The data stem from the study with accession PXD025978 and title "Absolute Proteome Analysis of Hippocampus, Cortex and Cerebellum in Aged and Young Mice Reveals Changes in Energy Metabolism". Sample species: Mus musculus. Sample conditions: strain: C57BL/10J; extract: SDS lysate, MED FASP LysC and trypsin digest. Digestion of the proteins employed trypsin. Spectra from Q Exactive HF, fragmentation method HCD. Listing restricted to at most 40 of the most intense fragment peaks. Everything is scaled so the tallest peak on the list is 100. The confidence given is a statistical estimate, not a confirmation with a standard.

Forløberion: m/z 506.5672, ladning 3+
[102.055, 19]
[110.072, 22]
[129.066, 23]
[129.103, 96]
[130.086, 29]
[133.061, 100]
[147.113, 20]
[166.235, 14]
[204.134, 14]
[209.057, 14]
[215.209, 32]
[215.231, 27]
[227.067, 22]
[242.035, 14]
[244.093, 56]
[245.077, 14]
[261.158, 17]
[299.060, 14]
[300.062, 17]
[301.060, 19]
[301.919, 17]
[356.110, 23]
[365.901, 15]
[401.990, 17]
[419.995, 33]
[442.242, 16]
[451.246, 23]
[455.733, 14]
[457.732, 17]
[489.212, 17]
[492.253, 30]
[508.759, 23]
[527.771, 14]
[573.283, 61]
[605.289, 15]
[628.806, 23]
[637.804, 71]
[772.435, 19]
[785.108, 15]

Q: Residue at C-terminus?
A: K (lysine).

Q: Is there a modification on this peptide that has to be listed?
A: No, none to report.

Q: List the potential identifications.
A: DQEEDEQQRVNK
Estimated probability: 99%

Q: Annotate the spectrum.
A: {"102.055": "imm. E", "129.103": "y1-18", "130.086": "y1-17", "147.113": "y1", "227.067": "b2-17", "244.093": "b2", "261.158": "y2", "356.110": "b3-17", "442.242": "y7-18^2+", "451.246": "y7^2+", "508.759": "y8^2+", "573.283": "y9^2+", "628.806": "y10-18^2+", "637.804": "y10^2+", "772.435": "y6"}